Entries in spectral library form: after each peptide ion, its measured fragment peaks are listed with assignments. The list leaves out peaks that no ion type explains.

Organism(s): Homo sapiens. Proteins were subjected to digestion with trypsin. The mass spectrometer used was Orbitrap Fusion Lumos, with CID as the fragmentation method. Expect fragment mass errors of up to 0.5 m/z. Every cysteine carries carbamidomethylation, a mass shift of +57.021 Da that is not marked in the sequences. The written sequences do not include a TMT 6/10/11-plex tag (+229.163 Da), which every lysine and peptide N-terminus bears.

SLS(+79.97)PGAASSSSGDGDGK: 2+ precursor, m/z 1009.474
317.3	7	b_1
430.3	7	b_2
433.3	100	y_2
434.3	27	y_2 M+1
499.3	93	b_3-H3PO4
500.3	34	b_3-H3PO4 M+1
605.3	79	y_4
606.3	35	y_4 M+1
724.3	8	b_6-H3PO4
777.3	10	y_6
795.4	8	b_7-H3PO4
822.3	8	b_6
864.4	11	y_7
893.4	8	b_7
1038.4	7	y_9
1039.4	9	a_9
1125.4	12	y_10
1196.5	13	y_11
1315.6	25	b_13-H3PO4
1403.7	9	y_14-H2O
1404.7	20	y_14-NH3
1413.6	17	b_13
1421.6	40	y_14
1470.6	8	b_14
1487.7	20	b_15-H3PO4
1568.7	8	b_15-NH3
1585.7	15	b_15
Reliability: very high, 98%

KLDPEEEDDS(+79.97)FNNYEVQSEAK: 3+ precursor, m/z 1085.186
376.3	17	y_1
408.4	100	b_3++
447.3	20	y_2
586.0	24	b_6++
663.2	33	y_4
708.1	37	b_8++
765.5	56	b_9++
774.4	26	y_5-NH3
791.4	33	y_5
792.3	21	y_5 M+1
815.5	92	b_3
816.5	31	b_3 M+1
873.4	28	b_11-H3PO4++ or y_6-NH3
890.3	37	y_6
987.7	38	b_13-H3PO4++
1019.4	39	y_7
1036.5	67	b_13++
1069.0	36	b_14-H3PO4++
1133.8	53	b_15-H3PO4++
1171.5	24	y_17++
1220.5	26	y_18++
1232.3	53	b_16++
1247.5	20	b_17-H3PO4++
1296.7	33	y_9
1297.7	24	y_9 M+1
1391.1	16	b_20-H3PO4++
Reliability: very high, 99%